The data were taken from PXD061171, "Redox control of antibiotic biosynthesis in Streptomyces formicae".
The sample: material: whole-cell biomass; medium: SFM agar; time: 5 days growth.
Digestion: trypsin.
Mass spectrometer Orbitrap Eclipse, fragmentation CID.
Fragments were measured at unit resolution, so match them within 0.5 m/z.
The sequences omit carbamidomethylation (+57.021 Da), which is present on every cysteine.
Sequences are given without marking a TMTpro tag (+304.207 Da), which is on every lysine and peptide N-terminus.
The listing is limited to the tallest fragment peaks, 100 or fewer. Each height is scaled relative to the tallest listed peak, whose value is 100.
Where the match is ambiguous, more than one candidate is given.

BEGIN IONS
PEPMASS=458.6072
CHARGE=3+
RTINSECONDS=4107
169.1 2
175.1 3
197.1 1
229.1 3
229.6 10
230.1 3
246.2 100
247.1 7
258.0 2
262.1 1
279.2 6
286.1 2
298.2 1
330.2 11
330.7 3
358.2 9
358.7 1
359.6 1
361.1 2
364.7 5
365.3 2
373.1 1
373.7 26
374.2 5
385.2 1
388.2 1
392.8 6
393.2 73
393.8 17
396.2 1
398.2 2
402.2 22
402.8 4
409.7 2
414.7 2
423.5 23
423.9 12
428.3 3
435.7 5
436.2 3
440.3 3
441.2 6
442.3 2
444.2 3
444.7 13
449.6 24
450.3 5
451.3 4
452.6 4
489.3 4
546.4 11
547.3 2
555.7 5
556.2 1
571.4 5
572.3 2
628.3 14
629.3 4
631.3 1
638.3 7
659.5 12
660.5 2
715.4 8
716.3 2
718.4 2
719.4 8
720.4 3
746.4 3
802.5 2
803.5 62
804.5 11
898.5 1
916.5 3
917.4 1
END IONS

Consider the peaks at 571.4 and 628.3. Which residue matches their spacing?
The residue matching the gap of 56.9 is glycine (G), residue mass 57.0.

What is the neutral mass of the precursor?
Mass (neutral) 1372.800 Da, computed as (m/z − 1.00728) × 3.

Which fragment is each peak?
175.1 (y_1), 229.6 (y_4++), 246.2 (y_2), 286.1 (y_5++), 330.2 (b_4++), 358.2 (y_7++), 364.7 (b_5-H2O++), 373.7 (b_5++), 393.2 (b_6-H2O++), 402.2 (b_6++), 414.7 (y_8++), 546.4 (b_3), 547.3 (b_3 M+1), 571.4 (y_5), 572.3 (y_5 M+1), 628.3 (y_6), 629.3 (y_6 M+1), 659.5 (b_4), 660.5 (b_4 M+1), 715.4 (y_7), 716.3 (y_7 M+1), 746.4 (b_5), 803.5 (b_6), 804.5 (b_6 M+1), 916.5 (b_7), 917.4 (b_7 M+1)

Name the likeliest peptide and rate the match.
VAALSGIPDAR (0.99)

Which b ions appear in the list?
b3, b4, b5, b6 and b7.